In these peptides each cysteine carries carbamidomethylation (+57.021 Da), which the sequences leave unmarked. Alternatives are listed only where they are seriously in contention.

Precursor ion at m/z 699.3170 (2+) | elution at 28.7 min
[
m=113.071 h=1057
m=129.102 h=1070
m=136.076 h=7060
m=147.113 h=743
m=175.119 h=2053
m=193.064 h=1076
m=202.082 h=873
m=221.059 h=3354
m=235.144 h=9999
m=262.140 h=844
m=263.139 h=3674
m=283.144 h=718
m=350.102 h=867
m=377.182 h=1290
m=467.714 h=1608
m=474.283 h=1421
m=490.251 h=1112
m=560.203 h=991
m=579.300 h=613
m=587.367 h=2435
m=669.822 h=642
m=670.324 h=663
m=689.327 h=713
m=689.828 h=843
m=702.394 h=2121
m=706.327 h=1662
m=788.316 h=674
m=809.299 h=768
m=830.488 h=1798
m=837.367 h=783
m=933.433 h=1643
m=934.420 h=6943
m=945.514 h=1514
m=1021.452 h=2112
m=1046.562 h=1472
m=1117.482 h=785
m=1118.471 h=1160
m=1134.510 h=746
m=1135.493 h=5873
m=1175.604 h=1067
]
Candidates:
- YVNSPMSQ(deam)DIDK: high, 95%
Formula: C59H92N14O23S; Theoretical neutral mass: 1396.6180 Da; Share of listed intensity explained: 62%; Cleavages seen: 8 of 11; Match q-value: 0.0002; Measured neutral mass: 1396.619 Da; Stretches of unproven order: Y1-V2, S7-Q8, D9-I10
Matched peaks: 129.102 -> y1-H2O; 136.076 -> imm. Y; 147.113 -> y1; 202.082 -> NS internal; 235.144 -> a2; 262.140 -> y2; 263.139 -> b2; 377.182 -> b3; 467.714 -> y8^2+; 490.251 -> y4; 560.203 -> PMSQ(deam)D internal; 706.327 -> y6; 837.367 -> y7; 934.420 -> y8; 1021.452 -> y9; 1117.482 -> y10-H2O; 1135.493 -> y10

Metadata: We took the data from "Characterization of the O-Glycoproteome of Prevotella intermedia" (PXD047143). Sample from Prevotella intermedia ATCC 25611 = DSM 20706. The sample: strain: ATCC 25611. Enzyme used for proteolysis: trypsin. Instrument of acquisition: Orbitrap Fusion Lumos.